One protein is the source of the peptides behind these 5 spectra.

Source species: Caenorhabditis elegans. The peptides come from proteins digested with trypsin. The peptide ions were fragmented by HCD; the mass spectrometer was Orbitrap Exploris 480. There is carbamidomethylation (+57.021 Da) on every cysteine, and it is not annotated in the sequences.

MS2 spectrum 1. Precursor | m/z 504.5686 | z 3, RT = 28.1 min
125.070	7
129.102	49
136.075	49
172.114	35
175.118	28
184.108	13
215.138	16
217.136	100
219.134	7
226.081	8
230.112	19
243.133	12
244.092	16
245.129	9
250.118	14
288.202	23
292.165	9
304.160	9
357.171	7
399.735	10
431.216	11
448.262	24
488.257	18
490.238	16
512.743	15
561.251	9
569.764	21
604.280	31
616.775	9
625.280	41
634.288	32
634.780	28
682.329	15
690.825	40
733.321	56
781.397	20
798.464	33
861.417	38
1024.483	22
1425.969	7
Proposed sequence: MLENYKENWER [0.99]
Fragment assignments: 136.08 (imm Y), 175.12 (y1), 215.14 (internal-LE-CO), 217.14 (a2), 226.08 (internal-EN-H2O), 243.13 (internal-LE), 244.09 (internal-EN), 245.13 (b2), 292.17 (internal-YK), 304.16 (y2), 431.22 (y6²⁺), 490.24 (y3), 512.74 (y7²⁺), 561.25 (y8-NH3²⁺), 569.76 (y8²⁺), 604.28 (y4), 625.28 (y9-H2O²⁺), 634.29 (y9²⁺), 690.83 (y10²⁺), 733.32 (y5), 861.42 (y6), 1024.48 (y7)

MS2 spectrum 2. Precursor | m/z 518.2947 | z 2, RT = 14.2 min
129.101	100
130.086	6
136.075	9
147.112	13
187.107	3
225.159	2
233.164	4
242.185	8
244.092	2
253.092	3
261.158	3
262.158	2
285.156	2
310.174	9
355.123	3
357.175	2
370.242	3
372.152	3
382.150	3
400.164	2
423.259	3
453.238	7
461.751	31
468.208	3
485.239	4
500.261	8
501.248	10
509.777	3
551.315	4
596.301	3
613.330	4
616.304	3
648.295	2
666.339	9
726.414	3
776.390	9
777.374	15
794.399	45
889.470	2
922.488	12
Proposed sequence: IKQDQLYK [0.99]
Fragment assignments: 129.10 (y1-H2O), 130.09 (y1-NH3), 136.08 (imm Y), 147.11 (y1), 225.16 (b2-NH3), 242.19 (b2), 244.09 (internal-QD), 310.17 (y2), 357.18 (internal-DQL), 370.24 (b3), 372.15 (internal-QDQ), 423.26 (y3), 453.24 (y7-NH3²⁺), 461.75 (y7²⁺), 509.78 (precursor-NH3²⁺), 551.32 (y4), 596.30 (b5-NH3), 613.33 (b5), 666.34 (y5), 726.41 (b6), 776.39 (y6-H2O), 777.37 (y6-NH3), 794.40 (y6), 889.47 (b7), 922.49 (y7)

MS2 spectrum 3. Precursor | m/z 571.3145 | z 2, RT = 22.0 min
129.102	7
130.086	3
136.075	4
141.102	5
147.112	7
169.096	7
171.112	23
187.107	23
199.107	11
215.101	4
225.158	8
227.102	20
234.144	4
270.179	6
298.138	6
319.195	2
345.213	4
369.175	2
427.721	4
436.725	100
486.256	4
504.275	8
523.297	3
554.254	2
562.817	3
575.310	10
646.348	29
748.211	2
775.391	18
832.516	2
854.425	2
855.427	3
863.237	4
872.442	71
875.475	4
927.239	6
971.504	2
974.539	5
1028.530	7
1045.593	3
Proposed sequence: IGVPEAAGQTAK [0.99]
Fragment assignments: 129.10 (y1-H2O), 130.09 (y1-NH3), 147.11 (y1), 171.11 (b2), 199.11 (internal-PE-CO), 227.10 (internal-PE), 270.18 (b3), 298.14 (internal-PEA), 319.20 (y3), 369.18 (internal-PEAA), 427.72 (y9-H2O²⁺), 436.73 (y9²⁺), 486.26 (y10²⁺), 504.28 (y5), 554.25 (internal-PEAAGQ), 575.31 (y6), 646.35 (y7), 775.39 (y8), 854.43 (y9-H2O), 872.44 (y9), 971.50 (y10), 1028.53 (y11)

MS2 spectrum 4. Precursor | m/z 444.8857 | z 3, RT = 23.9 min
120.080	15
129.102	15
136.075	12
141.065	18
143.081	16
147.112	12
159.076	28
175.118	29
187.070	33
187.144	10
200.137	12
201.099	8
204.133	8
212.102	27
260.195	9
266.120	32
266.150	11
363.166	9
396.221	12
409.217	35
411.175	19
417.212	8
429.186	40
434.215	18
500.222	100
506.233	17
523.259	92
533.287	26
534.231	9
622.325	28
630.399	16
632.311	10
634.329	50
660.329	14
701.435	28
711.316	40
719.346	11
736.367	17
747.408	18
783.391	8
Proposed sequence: HQYAPNVNSFR [0.99]
Fragment assignments: 120.08 (imm F), 136.08 (imm Y), 175.12 (y1), 212.10 (internal-PN), 266.12 (b2), 363.17 (internal-QYA), 409.22 (y3), 411.18 (b3-H2O), 417.21 (y7²⁺), 429.19 (b3), 500.22 (b4), 506.23 (b9²⁺), 523.26 (y4), 622.33 (y5), 711.32 (b6), 719.35 (y6-NH3), 736.37 (y6)

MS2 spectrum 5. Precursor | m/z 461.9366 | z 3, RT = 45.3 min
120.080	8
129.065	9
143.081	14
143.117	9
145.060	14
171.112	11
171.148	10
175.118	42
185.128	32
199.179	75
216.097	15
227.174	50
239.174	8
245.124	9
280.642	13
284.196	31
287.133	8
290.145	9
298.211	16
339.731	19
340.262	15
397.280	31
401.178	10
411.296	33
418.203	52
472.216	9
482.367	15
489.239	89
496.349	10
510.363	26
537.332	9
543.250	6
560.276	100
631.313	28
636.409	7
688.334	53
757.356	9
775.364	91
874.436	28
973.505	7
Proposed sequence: LLLAVVSGAAAQDR [0.99]
Fragment assignments: 129.07 (internal-GA), 143.08 (internal-AA), 143.12 (internal-AV-CO), 145.06 (internal-SG), 171.11 (internal-AV), 175.12 (y1), 185.13 (internal-LA), 199.18 (a2), 216.10 (internal-SGA), 227.17 (b2), 245.12 (y4²⁺), 280.64 (y5²⁺), 284.20 (internal-LAV), 287.13 (internal-SGAA), 290.15 (y2), 298.21 (internal-LLA), 340.26 (b3), 397.28 (internal-LLAV), 401.18 (y3-NH3), 411.30 (b4), 418.20 (y3), 472.22 (y4-NH3), 482.37 (a5), 489.24 (y4), 510.36 (b5), 543.25 (y5-NH3), 560.28 (y5), 631.31 (y6), 688.33 (y7), 757.36 (y8-H2O), 775.36 (y8), 874.44 (y9), 973.51 (y10)

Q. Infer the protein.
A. Eukaryotic translation initiation factor 3 subunit A (egl-45, P34339).

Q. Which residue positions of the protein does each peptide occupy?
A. LLLAVVSGAAAQDR (128-141), HQYAPNVNSFR (212-222), IGVPEAAGQTAK (387-398), MLENYKENWER (585-595), IKQDQLYK (646-653).

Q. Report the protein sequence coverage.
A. Coverage: 56 of 1076 residues, 5%.